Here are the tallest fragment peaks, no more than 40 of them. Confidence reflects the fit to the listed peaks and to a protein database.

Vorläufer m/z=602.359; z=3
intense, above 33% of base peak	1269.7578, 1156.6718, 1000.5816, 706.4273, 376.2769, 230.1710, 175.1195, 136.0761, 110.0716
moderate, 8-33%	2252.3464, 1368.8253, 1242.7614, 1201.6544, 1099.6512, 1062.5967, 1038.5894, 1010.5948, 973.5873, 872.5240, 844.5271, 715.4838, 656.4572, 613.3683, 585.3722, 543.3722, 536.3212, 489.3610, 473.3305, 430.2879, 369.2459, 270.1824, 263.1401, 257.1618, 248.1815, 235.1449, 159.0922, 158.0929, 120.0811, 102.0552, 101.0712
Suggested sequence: [+229.1629]-RPFIEQVGLVYVR - 99%
Modifications: a TMT 6/10/11-plex tag on the N-terminus
Monoisotopic mass: 1804.0562 Da
Matched intensity: 66%
Stretches of unproven order: R1-I4, Y11-V12
Peak identities: 230.17 is intact tag, 1156.67 is b8, 175.12 is y1, 136.08 is imm(Y), 706.43 is y6, 1000.58 is b6, 1269.76 is b9, 613.37 is b3-NH3, 872.52 is b5, 120.08 is imm(F), 844.53 is a5, 101.07 is imm(Q), 102.06 is imm(E), 536.32 is y4, 270.18 is int(VGL), 235.14 is int(VY-CO), 1062.60 is y9, 1099.65 is b7, 257.16 is y2-NH3, 263.14 is int(VY), 158.09 is y1-NH3, 1368.83 is b10

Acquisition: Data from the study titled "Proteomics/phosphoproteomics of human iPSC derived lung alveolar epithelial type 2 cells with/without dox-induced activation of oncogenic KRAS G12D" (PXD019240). Sample from Homo sapiens. Sample details: strain: iPSC line with NKX2-1 GFP and SFTPC tdTomato reporters; material: iPSC-derived alveolar epithelial type 2 cells; genotype: doxycycline-inducible KRAS G12D in AAVS1; extract: whole proteome; tmt mix: doxycycline vs vehicle. Protease used: trypsin. Spectra from Q Exactive HF-X. Where isotope peaks gave a fragment's charge, it was converted to its singly charged m/z.